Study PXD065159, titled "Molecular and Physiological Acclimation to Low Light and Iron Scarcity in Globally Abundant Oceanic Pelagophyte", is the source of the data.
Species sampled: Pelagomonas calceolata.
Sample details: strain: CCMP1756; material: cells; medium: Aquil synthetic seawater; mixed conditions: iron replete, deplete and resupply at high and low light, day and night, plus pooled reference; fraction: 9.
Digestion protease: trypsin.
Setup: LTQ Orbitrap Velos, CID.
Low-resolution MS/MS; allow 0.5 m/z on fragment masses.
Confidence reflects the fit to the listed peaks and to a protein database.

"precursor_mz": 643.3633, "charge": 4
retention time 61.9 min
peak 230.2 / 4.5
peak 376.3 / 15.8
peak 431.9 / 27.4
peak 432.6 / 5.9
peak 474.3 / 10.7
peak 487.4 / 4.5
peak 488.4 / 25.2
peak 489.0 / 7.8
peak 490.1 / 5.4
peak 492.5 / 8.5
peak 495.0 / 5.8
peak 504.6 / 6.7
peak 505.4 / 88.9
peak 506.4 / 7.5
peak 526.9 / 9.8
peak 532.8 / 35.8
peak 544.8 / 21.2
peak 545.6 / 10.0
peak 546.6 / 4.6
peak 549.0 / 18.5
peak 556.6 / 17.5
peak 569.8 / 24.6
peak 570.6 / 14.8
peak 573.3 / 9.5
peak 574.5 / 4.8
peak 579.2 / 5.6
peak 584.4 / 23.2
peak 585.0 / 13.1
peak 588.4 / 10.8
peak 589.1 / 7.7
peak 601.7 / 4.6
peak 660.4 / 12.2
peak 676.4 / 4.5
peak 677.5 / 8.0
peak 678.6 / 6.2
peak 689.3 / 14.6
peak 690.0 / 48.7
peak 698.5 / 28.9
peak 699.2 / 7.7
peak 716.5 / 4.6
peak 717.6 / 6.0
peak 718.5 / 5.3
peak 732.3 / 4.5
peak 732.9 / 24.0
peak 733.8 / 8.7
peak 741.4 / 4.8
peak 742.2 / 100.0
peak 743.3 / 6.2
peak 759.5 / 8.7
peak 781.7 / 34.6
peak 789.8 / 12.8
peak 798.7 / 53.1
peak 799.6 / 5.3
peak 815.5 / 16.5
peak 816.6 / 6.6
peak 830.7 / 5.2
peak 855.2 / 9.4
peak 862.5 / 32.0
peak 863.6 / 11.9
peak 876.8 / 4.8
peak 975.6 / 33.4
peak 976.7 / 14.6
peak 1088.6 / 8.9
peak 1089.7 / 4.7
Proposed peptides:
  [TMT6plex]-ALFDEGILSEQEFK[TMT6plex]EK[TMT6plex] (99%)
Modifications: a TMT 6/10/11-plex tag on the N-terminus, a TMT 6/10/11-plex tag on K14 and a TMT 6/10/11-plex tag on K16
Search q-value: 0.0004
Measured neutral mass: 2569.424 Da
Stretches of unproven order: A1-D4, E5-G6, E10-Q11, F13-E15
Matched peaks:
376.3,y1
431.9,y3²⁺ or b6²⁺
487.4,y2-H2O
488.4,y2-NH3 or b7²⁺
505.4,y2 or y4²⁺
532.8,y9³⁺
544.8,b8²⁺
569.8,y5²⁺
588.4,b9²⁺
676.4,b4
698.5,y7²⁺
742.2,y8²⁺
781.7,b12²⁺
798.7,y9²⁺
855.2,y10²⁺ or b13²⁺
862.5,b6
863.6,b6 13C
975.6,b7
976.7,b7 13C
1088.6,b8
1089.7,b8 13C